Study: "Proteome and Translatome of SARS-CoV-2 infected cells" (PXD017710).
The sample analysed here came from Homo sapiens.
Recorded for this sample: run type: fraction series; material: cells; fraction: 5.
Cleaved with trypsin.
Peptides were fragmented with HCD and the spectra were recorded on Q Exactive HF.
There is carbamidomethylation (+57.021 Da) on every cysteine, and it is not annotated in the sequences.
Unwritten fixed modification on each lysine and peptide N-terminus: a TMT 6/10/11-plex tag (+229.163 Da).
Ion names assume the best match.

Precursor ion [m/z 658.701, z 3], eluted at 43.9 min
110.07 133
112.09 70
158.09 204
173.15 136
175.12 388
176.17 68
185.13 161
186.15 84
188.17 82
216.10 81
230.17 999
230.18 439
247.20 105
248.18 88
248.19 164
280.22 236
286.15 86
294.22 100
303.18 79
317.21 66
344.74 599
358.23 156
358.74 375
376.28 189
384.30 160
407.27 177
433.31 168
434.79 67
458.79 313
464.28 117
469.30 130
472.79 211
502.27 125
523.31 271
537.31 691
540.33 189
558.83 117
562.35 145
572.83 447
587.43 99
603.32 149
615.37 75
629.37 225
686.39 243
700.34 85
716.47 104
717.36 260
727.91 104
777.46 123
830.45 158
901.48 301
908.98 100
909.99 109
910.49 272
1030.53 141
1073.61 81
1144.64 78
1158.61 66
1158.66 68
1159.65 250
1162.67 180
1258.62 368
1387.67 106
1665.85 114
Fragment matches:
m/z 175.12: y1
m/z 303.18: y3
m/z 502.27: y5
m/z 603.32: y6
m/z 717.36: y7
m/z 830.45: y8
m/z 901.48: y9
m/z 1030.53: y10
m/z 1258.62: y12
m/z 1387.67: y13
m/z 587.43: b1
m/z 294.22: b1^2
m/z 716.47: b2
m/z 358.74: b2^2
m/z 407.27: b3^2
m/z 472.79: b4^2
m/z 1073.61: b5
m/z 537.31: b5^2
m/z 1144.64: b6
m/z 572.83: b6^2
m/z 629.37: b7^2
m/z 686.39: b8^2
m/z 158.09: y1-NH3
m/z 286.15: y3-NH3
m/z 700.34: y7-NH3
m/z 464.28: b4-NH3^2
m/z 727.91: b9-H2O^2
m/z 185.13: int(AL)
m/z 216.10: int(NT)
m/z 112.09: R-NH3 immonium
m/z 230.17: whole tag
Rank 1: KEPMEALNTAQGAR (firm)
Modifications: only the fixed ones; Molecular formula: C78[13C]8H146N22[15N]2O26S; Calculated mass: 1973.0770 Da; Share of listed intensity explained: 56%; Bonds covered: 11 of 13; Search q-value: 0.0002; Source protein: Transmembrane protein 65 (TMEM65, Q6PI78); Position in protein: 60-73; Residues the ladder does not order: A10-Q11, G12-A13